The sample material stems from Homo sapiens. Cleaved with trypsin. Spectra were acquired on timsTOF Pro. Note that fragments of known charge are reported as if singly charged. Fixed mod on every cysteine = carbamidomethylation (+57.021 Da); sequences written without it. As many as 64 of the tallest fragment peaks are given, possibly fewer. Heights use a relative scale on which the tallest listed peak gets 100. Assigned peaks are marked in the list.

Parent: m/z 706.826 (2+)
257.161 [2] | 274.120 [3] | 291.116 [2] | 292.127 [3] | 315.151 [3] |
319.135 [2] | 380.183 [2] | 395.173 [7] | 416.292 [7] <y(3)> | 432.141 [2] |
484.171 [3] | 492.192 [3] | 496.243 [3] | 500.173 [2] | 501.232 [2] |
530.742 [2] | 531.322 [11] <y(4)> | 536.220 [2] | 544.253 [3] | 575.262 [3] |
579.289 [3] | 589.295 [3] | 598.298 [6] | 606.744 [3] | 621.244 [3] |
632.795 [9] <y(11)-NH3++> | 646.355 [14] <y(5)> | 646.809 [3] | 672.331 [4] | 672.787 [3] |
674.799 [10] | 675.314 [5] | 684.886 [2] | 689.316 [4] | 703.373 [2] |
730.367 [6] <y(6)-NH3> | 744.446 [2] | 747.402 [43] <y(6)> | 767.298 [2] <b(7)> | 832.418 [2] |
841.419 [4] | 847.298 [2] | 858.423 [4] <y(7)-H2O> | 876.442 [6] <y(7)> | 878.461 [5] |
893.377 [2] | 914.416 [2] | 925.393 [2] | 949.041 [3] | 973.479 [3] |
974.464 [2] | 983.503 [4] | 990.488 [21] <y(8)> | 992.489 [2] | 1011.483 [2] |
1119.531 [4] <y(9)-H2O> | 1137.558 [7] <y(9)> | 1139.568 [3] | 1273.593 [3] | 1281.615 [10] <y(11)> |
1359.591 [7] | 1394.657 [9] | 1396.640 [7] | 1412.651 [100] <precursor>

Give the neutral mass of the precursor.
The value is 1411.637 Da, the product of (m/z − 1.00728) and 2.

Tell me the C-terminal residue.
Arginine, R.

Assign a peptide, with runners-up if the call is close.
MSGFNETDDLKR (prob. 99%)

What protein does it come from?
Plastin-3 (PLS3, P13797), residues 325 to 336.

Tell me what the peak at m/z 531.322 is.
Ion y(4) is the peak at m/z 531.322: the last 4 residues (DLKR), charge 1+.

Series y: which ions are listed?
y3, y4, y5, y6, y7, y8, y9 and y11.

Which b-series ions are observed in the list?
b7.